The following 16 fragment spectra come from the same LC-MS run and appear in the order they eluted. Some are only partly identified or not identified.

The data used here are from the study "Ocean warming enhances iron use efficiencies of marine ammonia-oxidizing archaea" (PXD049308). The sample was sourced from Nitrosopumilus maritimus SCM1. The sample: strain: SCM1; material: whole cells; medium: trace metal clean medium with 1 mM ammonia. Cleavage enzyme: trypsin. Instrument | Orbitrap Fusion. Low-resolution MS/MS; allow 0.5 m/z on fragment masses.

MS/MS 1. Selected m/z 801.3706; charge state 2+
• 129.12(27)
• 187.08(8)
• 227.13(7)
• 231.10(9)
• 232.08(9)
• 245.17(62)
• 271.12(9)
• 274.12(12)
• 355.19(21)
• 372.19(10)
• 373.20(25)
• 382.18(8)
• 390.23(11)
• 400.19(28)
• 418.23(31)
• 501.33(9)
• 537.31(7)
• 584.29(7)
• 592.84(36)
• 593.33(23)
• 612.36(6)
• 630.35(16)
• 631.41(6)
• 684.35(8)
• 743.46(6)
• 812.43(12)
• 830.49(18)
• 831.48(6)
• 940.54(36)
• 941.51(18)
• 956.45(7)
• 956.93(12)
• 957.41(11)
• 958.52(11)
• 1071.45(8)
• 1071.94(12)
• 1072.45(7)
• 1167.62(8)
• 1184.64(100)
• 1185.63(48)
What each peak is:
1184.64	y10
245.17	y2
1185.63	y10 13C
592.84	y10++
940.54	y8-H2O
418.23	b5
400.19	b5-H2O
373.20	y3
355.19	y3-H2O
830.49	y7
630.35	y5
812.43	y7-H2O
958.52	y8
390.23	a5
501.33	y4
271.12	b4-H2O
1167.62	y10-NH3
227.13	y2-H2O
631.41	y5 13C
612.36	y5-H2O
743.46	y6
Assignment: SGSGEPEQSIEQKPE
Estimated confidence: high

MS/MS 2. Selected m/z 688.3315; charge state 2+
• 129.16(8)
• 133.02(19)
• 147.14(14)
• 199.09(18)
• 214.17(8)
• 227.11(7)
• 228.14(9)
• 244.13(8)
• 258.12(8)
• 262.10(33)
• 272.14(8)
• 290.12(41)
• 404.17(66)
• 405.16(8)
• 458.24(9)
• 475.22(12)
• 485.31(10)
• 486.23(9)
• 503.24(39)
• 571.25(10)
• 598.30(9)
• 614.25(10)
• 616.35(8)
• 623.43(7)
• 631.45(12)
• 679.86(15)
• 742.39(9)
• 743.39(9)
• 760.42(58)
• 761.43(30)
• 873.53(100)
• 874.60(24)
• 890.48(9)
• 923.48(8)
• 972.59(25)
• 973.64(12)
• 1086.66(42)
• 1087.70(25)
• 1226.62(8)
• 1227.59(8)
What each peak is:
873.53	y7
404.17	b3
760.42	y6
1086.66	y9
290.12	b2
503.24	b4 or y4
262.10	a2
761.43	y6 13C
972.59	y8
1087.70	y9 13C
874.60	y7 13C
133.02	a1
147.14	y1
631.45	y5
475.22	a4
973.64	y8 13C
485.31	y4-H2O or b4-H2O
743.39	y6-NH3
598.30	b5-H2O
742.39	y6-H2O
129.16	y1-H2O
272.14	b2-H2O
258.12	y2-H2O
405.16	b3 13C
616.35	b5
Assignment: C(cam)ENVIEQNLEK
Estimated confidence: high

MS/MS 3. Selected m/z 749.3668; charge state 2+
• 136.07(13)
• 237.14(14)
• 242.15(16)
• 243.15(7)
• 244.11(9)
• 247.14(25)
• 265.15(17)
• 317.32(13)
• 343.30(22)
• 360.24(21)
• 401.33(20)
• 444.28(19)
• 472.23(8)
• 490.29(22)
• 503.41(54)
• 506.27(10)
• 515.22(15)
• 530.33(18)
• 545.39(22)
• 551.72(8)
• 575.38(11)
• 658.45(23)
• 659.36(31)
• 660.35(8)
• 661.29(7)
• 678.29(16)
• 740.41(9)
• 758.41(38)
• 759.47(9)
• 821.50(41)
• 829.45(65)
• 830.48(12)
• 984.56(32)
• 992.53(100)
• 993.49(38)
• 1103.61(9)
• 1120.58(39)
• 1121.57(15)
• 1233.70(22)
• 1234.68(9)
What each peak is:
992.53	y8
829.45	y7
821.50	b7-H2O
1120.58	y9
993.49	y8 13C
758.41	y6
659.36	y5
247.14	b2-H2O
1233.70	y10
360.24	b3-H2O
401.33	y3
530.33	y4
265.15	b2
1121.57	y9 13C
237.14	a2
830.48	y7 13C
506.27	b4
1234.68	y10 13C
1103.61	y9-NH3
759.47	y6 13C
660.35	y5 13C
551.72	y9-H2O++
Assignment: YTLQYAVEEPER
Estimated confidence: high

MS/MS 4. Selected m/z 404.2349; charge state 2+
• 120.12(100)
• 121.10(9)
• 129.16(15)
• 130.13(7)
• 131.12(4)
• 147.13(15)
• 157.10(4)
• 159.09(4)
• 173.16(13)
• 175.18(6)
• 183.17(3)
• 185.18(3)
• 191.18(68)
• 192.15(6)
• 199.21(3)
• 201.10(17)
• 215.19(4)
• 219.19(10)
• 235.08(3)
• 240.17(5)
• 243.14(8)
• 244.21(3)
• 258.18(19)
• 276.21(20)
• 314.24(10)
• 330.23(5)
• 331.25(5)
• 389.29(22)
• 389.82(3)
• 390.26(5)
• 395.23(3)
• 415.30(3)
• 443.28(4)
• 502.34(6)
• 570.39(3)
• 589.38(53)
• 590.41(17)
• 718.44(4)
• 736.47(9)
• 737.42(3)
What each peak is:
120.12	imm. F
191.18	a2
589.38	y5
389.29	y3
276.21	y2
258.18	y2-H2O
201.10	b2-H2O
590.41	y5 13C
147.13	y1
129.16	y1-H2O
219.19	b2
736.47	y6
502.34	y4
718.44	y6-H2O
737.42	y6 13C
395.23	parent-H2O++
Assignment: AFSLLEK
Estimated confidence: high

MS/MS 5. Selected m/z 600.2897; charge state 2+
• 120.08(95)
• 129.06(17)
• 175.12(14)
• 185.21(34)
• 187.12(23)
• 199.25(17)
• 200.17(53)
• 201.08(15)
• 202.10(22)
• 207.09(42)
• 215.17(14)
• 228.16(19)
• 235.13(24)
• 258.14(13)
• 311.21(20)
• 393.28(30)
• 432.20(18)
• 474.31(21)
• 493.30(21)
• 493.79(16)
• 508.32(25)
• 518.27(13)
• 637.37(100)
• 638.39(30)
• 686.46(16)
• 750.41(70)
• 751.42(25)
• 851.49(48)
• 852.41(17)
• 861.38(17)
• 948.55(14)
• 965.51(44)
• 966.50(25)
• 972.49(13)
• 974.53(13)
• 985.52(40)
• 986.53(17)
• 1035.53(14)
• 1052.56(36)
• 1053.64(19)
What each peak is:
637.37	y5
750.41	y6
851.49	y7
965.51	y8
207.09	a2
1052.56	y9
638.39	y5 13C
393.28	y3
508.32	y4
751.42	y6 13C
966.50	y8 13C
235.13	b2
474.31	y8-H2O++
228.16	y2-H2O
1053.64	y9 13C
432.20	b4-H2O
852.41	y7 13C
175.12	y1
948.55	y8-NH3
1035.53	y9-NH3
Assignment: FSNTLEDFAR
Estimated confidence: high

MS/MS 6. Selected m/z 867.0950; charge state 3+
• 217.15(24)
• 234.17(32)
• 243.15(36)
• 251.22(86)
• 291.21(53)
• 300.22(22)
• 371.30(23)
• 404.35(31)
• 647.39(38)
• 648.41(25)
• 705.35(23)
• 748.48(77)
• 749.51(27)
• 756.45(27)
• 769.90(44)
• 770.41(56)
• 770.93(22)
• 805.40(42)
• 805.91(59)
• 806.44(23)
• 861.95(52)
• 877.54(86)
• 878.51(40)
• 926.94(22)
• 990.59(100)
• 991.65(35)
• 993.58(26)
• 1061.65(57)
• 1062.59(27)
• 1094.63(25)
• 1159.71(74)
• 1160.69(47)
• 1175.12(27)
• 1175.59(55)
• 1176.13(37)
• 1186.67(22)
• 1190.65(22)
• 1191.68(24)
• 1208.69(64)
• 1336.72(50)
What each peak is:
990.59	y10
877.54	y9
251.22	b2
748.48	y8
1208.69	b11
1061.65	y11
291.21	y3
861.95	b16++
769.90	b14++
805.40	b15++
878.51	y9 13C
647.39	y7
991.65	y10 13C
404.35	y4
749.51	y8 13C
1062.59	y11 13C
1175.12	y23++
705.35	b13++
1190.65	y12 or b11-H2O
Assignment: LHSVFVHSDDASNEALETSGVISGK
Estimated confidence: fairly high

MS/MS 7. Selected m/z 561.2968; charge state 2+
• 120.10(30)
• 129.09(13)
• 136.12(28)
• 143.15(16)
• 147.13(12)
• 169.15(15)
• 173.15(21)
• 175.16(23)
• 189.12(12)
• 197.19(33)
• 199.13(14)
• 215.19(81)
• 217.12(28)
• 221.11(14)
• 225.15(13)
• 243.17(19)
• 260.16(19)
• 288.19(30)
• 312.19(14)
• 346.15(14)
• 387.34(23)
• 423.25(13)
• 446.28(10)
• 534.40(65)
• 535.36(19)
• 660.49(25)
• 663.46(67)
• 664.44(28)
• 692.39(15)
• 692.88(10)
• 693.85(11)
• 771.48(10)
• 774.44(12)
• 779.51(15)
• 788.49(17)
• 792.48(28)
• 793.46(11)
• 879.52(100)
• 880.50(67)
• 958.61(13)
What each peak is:
879.52	y7
215.19	a2
663.46	y5
880.50	y7 13C
534.40	y4
120.10	imm. F
288.19	y2
792.48	y6
664.44	y5 13C
175.16	y1
387.34	y3
243.17	b2
535.36	y4 13C
312.19	b3-H2O
225.15	b2-H2O
774.44	y6-H2O
793.46	y6 13C
Assignment: ELSEEFVLR
Estimated confidence: high

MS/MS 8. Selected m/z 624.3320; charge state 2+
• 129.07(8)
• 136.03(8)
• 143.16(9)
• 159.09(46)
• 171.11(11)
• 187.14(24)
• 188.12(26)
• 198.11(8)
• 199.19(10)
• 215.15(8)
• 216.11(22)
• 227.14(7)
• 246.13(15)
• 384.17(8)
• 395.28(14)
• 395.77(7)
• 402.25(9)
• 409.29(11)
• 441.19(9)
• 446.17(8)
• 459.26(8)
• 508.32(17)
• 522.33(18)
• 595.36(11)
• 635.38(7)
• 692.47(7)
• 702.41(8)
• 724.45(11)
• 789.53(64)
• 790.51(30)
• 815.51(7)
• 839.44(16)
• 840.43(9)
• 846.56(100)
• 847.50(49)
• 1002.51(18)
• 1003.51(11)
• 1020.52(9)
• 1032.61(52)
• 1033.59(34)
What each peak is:
846.56	y8
789.53	y7
1032.61	y9
847.50	y8 13C
159.09	imm. W
1033.59	y9 13C
790.51	y7 13C
188.12	a2
216.11	b2
1002.51	b9
522.33	y4
839.44	b8
246.13	y2
395.28	y7++
1003.51	b9 13C
409.29	y3
595.36	b6-H2O
199.19	b2-NH3
402.25	b3
441.19	b4-H2O
840.43	b8 13C
384.17	b3-H2O
198.11	b2-H2O
136.03	imm. Y
459.26	b4
692.47	y6
635.38	y5
Assignment: NTWGPGIIYAR
Estimated confidence: high

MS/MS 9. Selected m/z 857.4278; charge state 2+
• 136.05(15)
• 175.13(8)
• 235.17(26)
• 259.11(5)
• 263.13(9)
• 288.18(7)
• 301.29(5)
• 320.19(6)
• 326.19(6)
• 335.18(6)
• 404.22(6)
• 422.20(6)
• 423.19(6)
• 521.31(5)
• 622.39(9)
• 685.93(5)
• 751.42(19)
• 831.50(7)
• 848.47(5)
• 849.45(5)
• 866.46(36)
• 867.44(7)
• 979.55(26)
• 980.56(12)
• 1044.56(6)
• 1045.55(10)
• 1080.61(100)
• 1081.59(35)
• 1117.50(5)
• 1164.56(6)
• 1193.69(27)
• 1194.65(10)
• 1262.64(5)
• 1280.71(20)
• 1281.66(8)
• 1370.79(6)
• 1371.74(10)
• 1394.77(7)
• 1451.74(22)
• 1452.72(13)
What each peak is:
1080.61	y9
866.46	y7
1081.59	y9 13C
1193.69	y10
235.17	a2
979.55	y8
1451.74	y13
1280.71	y11
751.42	y6
136.05	imm. Y
1452.72	y13 13C
980.56	y8 13C
1194.65	y10 13C
263.13	b2
622.39	y5
1281.66	y11 13C
175.13	y1
867.44	y7 13C
831.50	b8-NH3
1394.77	y12
404.22	y3-NH3
320.19	b3
521.31	b5
1262.64	y11-H2O
Assignment: VYGNSITLDENSFVR
Estimated confidence: high

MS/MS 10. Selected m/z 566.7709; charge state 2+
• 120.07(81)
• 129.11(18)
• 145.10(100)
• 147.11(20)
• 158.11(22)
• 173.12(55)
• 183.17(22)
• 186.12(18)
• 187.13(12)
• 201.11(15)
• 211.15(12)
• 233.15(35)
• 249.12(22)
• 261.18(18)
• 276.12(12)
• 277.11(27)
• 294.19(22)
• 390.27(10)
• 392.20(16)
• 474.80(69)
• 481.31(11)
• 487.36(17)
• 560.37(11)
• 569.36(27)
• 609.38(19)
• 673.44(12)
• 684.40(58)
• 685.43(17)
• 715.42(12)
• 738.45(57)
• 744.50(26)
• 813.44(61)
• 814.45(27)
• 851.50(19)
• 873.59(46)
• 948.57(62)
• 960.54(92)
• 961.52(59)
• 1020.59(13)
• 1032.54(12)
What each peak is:
145.10	a2
960.54	y7
120.07	imm. F
813.44	y6
961.52	y7 13C
684.40	y5
173.12	b2
277.11	y2-NH3
814.45	y6 13C
569.36	y4
294.19	y2
147.11	y1
129.11	y1-H2O
685.43	y5 13C
Assignment: TAFEDFQFK
Estimated confidence: high

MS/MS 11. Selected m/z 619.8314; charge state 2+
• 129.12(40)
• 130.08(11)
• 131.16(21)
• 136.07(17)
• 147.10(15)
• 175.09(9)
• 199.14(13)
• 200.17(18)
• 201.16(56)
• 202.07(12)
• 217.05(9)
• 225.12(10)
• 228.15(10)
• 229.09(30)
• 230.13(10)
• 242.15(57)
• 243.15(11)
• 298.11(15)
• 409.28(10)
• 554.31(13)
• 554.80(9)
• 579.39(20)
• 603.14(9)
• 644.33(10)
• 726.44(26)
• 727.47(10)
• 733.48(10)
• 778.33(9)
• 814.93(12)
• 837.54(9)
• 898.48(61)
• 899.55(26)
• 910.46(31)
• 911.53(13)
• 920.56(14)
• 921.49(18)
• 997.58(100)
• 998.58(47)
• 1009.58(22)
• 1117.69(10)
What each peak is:
997.58	y9
898.48	y8
242.15	b2
998.58	y9 13C
229.09	y2-NH3
726.44	y6
899.55	y8 13C
579.39	y5
136.07	imm. Y
409.28	y3
225.12	b2-NH3
727.47	y6 13C
228.15	y2-H2O
175.09	y1
Assignment: IQVGDFGLYAR
Estimated confidence: high

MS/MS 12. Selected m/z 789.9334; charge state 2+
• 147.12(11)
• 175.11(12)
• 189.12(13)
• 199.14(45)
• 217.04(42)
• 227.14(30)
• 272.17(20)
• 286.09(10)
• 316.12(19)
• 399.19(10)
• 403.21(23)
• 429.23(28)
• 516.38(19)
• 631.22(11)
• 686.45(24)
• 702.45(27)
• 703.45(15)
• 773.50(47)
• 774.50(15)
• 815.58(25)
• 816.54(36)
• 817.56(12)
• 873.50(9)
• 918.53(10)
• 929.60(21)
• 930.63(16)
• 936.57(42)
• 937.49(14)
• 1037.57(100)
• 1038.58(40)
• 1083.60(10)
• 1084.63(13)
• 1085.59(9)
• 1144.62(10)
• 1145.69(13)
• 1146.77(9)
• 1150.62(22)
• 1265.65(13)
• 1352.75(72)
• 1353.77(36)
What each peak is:
1037.57	y9
1352.75	y12
773.50	y7
199.14	a2
936.57	y8
1038.58	y9 13C
1353.77	y12 13C
227.14	b2
429.23	b4
686.45	y6
403.21	y3
1150.62	y10
272.17	y2
516.38	y4
774.50	y7 13C
937.49	y8 13C
1265.65	y11
175.11	y1
918.53	y8-H2O
286.09	a3
Assignment: ILSDITYSGIIMPR
Estimated confidence: high

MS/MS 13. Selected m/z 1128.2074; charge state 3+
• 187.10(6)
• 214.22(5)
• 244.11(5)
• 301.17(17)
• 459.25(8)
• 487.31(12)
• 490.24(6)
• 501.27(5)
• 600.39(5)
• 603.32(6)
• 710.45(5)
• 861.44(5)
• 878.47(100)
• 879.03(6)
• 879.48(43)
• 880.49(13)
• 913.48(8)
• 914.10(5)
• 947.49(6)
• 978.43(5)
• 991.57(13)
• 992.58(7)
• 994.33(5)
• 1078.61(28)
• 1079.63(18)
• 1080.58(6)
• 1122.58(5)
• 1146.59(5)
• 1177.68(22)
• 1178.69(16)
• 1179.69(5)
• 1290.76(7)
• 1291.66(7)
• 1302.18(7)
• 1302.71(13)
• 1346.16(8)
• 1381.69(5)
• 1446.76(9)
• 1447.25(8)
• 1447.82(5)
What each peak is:
878.47	y7
1078.61	y9
1177.68	y10
1079.63	y9 13C
301.17	b3
1178.69	y10 13C
991.57	y8
487.31	b4
459.25	a4
1291.66	y11 13C
1290.76	y11
992.58	y8 13C
947.49	b8
187.10	b2
1146.59	b10-NH3
600.39	y5-H2O
861.44	y7-NH3
1122.58	parent-H2O+++
Assignment: SVNWPFSESESSGVVNEEQIVSIPYNDLEK
Estimated confidence: fairly high

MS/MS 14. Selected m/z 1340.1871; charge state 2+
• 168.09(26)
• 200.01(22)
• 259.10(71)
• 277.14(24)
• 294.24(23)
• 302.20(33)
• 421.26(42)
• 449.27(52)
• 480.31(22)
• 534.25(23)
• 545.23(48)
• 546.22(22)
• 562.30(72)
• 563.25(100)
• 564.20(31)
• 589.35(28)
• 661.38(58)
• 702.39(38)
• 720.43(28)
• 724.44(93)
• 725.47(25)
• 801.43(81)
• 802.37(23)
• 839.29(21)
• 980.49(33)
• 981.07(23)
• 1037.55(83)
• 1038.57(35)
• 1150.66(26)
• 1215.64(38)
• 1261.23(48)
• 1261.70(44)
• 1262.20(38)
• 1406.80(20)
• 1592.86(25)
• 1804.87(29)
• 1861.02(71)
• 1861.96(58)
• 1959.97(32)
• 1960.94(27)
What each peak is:
724.44	y6
1037.55	y10
801.43	b8-H2O
1861.02	y18
1861.96	y18 13C
1261.23	y24++
702.39	b7-H2O
1038.57	y10 13C
980.49	y9
1959.97	y19
589.35	b6-H2O
720.43	b7
1960.94	y19 13C
1150.66	y11
725.47	y6 13C
277.14	y2-NH3
802.37	b8-H2O 13C
294.24	y2
480.31	y4
1406.80	y13
Assignment: GTPGFFIVGPDGQQQIGGAQPFSVFK
Estimated confidence: fairly high

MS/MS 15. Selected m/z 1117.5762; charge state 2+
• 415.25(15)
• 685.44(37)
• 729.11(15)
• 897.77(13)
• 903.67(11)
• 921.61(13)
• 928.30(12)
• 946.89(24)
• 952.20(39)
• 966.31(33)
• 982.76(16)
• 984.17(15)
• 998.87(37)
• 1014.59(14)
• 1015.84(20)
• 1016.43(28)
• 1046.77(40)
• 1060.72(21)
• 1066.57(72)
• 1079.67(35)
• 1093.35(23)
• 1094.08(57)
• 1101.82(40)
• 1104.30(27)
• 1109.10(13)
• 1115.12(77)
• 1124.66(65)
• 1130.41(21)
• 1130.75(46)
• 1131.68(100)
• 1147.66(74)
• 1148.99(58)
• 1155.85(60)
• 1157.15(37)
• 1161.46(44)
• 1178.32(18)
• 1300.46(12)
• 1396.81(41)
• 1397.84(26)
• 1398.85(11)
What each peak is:
1396.81	y12
685.44	y6
1397.84	y12 13C
1014.59	y9
Assignment: YFLEGDIPWVTIDPAIQEK
Estimated confidence: low

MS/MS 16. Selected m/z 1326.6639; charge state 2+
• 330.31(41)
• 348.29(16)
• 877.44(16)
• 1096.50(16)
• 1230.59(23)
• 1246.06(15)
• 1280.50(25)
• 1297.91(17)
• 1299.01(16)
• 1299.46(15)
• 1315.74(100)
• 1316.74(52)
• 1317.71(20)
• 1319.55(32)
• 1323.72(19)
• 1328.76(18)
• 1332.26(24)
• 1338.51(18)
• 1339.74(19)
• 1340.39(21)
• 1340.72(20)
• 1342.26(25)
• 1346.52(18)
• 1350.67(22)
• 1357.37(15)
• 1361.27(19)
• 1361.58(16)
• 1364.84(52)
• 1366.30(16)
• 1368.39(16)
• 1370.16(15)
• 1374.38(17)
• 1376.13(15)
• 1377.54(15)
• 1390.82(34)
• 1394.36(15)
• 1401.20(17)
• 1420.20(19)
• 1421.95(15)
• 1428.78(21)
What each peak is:
1315.74	y11
1316.74	y11 13C
330.31	b3-H2O
1319.55	b12-H2O
1428.78	y12
1096.50	y19++
348.29	b3
Assignment: FSILPESSESFLPDSDWNVEILK
Estimated confidence: low